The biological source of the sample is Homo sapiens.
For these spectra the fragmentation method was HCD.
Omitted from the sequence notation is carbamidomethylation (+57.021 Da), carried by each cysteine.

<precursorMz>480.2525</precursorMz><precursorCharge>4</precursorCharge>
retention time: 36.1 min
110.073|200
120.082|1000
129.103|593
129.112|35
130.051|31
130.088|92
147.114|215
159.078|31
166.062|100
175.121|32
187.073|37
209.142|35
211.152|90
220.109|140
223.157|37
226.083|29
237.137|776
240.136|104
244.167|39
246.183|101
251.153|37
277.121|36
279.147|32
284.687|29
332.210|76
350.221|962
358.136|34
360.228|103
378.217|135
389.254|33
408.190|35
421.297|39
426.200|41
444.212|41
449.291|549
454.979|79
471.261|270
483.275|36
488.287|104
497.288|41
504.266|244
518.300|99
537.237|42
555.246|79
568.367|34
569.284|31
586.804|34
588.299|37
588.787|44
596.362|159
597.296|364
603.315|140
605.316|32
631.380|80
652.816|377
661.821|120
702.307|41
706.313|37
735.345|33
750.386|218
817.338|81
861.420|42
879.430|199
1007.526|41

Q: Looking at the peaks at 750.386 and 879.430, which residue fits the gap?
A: A gap of 129.044 fits glutamate (E), residue mass 129.043.

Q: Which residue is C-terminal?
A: Residue: lysine (K).

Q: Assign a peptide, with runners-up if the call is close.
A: VHIVFEGEKEFDQNVK
How sure: almost certain, 99%

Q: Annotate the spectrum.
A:
  110.07 immonium H
  120.08 immonium F
  129.10 y1-H2O
  130.09 y1-NH3
  147.11 y1
  159.08 internal EG-CO
  187.07 internal EG
  209.14 a2
  223.16 internal HI-CO
  237.14 b2
  246.18 y2
  251.15 internal HI
  277.12 internal FE
  332.21 b3-H2O
  350.22 b3
  358.14 internal DQN
  360.23 y3
  421.30 a4
  444.21 internal EGEK
  449.29 b4
  471.26 y4-NH3
  488.29 y4
  497.29 internal HIVF
  504.27 y8^2
  568.37 a5
  588.30 y10-H2O^2
  588.79 y10-NH3^2
  596.36 b5
  597.30 y10^2
  603.32 y5
  652.82 y11-H2O^2
  661.82 y11^2
  750.39 y6
  861.42 y7-H2O
  879.43 y7
  1007.53 y8

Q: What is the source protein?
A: Cysteine and histidine-rich domain-containing protein 1 (CHORDC1, Q9UHD1), residues 266 to 281.